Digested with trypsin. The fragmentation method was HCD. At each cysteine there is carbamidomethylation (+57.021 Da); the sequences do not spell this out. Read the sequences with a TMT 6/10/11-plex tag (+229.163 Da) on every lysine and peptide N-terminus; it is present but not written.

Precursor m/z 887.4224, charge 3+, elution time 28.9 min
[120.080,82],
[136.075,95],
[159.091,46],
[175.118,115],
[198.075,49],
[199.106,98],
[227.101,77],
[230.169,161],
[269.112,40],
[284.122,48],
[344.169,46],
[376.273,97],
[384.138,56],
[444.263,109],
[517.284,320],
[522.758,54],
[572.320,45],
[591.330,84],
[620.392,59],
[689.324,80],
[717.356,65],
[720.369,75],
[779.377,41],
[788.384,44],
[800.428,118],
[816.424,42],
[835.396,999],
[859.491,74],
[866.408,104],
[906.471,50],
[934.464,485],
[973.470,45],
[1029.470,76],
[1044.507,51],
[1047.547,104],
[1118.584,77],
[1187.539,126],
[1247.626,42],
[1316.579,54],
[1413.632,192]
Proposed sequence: VDFEDVIAEPEGTYSFDGVWR [99%]
Modifications: only the fixed ones
Chemical formula: C119[13C]4H175N26[15N]O39
Calculated mass: 2659.2645 Da
Intensity explained: 80%
Backbone bonds with an ion: 15 of 20
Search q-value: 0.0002
Order not shown by the fragments: V1-D2, G12-T13, F16-D17, G18-W20
Marked peaks: 835.396 (b5), 934.464 (b6), 517.284 (y4), 1413.632 (y12), 230.169 (tag ion), 1187.539 (y10), 175.118 (y1), 444.263 (b2), 866.408 (y7), 1047.547 (b7), 199.106 (internal EP-CO), 136.075 (imm(Y)), 591.330 (b3), 120.080 (imm(F)), 1118.584 (b8), 227.101 (internal EP), 1029.470 (y8), 720.369 (b4), 1316.579 (y11), 906.471 (a6), 284.122 (internal PEG), 159.091 (imm(W)), 344.169 (y2-NH3), 1247.626 (b9), 779.377 (y6)